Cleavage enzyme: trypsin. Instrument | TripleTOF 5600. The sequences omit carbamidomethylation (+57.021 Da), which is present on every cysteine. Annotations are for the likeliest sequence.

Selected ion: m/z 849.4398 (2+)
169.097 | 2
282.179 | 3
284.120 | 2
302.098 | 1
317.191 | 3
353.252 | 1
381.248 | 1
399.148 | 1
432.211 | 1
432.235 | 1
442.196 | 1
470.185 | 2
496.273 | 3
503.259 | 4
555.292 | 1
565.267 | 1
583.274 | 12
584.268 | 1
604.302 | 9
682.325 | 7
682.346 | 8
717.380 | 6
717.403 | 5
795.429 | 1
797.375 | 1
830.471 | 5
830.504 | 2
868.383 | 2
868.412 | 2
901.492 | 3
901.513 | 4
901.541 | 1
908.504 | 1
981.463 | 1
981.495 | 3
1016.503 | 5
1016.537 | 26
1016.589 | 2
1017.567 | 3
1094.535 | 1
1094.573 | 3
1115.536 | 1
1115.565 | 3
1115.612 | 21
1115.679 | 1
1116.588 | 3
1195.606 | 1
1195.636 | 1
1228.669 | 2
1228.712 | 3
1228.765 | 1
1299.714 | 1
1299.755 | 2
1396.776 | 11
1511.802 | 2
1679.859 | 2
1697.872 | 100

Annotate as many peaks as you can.
y3 +AAR: 317.191
y5 +AD: 503.259
y6 +T: 604.302
y7 +L: 717.380
y8 +L: 830.471
y9 +A: 901.513
y10 +D: 1016.537
y11 +V: 1115.612
y12 +L: 1228.669
y13 +A: 1299.714
y14 +P: 1396.776
y15 +D: 1511.802
b3 +GED: 302.098
b4 +P: 399.148
b5 +A: 470.185
b6 +L: 583.274
b7 +V: 682.346
b8 +D: 797.375
b9 +A: 868.412
b10 +L: 981.495
b11 +L: 1094.573
b12 +T: 1195.606
b6-H2O: 565.267
a5: 442.196
precursor: 1697.872
internal-PA: 169.097
internal-PAL: 282.179
internal-PALV: 381.248
internal-PALVD: 496.273

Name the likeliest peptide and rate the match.
1. GEDPALVDALLTADAAR, probability 99%

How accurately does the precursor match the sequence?
Calculated m/z 849.4389 implies an error of +1.1 ppm.

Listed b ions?
b3, b4, b5, b6, b7, b8, b9, b10, b11 and b12.